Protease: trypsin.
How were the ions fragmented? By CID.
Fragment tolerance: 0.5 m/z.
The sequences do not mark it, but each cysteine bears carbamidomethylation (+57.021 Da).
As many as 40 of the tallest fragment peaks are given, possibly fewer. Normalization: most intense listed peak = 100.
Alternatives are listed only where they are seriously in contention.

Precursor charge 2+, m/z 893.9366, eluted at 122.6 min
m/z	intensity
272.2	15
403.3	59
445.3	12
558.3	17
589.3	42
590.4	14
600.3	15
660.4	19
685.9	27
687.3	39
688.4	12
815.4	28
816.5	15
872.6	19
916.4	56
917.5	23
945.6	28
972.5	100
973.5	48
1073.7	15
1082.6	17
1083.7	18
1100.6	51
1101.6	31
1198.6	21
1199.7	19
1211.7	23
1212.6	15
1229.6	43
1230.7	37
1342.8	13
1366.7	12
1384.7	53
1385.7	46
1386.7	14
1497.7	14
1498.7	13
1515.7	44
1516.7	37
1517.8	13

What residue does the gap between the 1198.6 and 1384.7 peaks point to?
The separation is 186.1, consistent with tryptophan (W) at residue mass 186.1.

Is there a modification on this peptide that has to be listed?
No, none.

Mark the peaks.
272.2 y2, 403.3 y3, 589.3 y4, 660.4 y5, 972.5 y8, 1100.6 y9, 1229.6 y10, 1342.8 y11, 445.3 b4, 558.3 b5, 687.3 b6, 815.4 b7, 916.4 b8, 1198.6 b11, 1384.7 b12, 1515.7 b13, 1082.6 y9-18, 1211.7 y10-18, 1366.7 b12-18, 1497.7 b13-18, 590.4 y4 iso1, 688.4 b6 iso1, 816.5 b7 iso1, 917.5 b8 iso1, 973.5 y8 iso1, 1101.6 y9 iso1, 1199.7 b11 iso1, 1212.6 y10-18 iso1, 1230.7 y10 iso1, 1385.7 b12 iso1, 1516.7 b13 iso1

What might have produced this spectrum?
AMELLEQTPNAWMPR 99%

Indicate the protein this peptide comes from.
cysteine synthase (Bd1710, Q6MMC6, Bdellovibrio bacteriovorus), residues 129 to 143.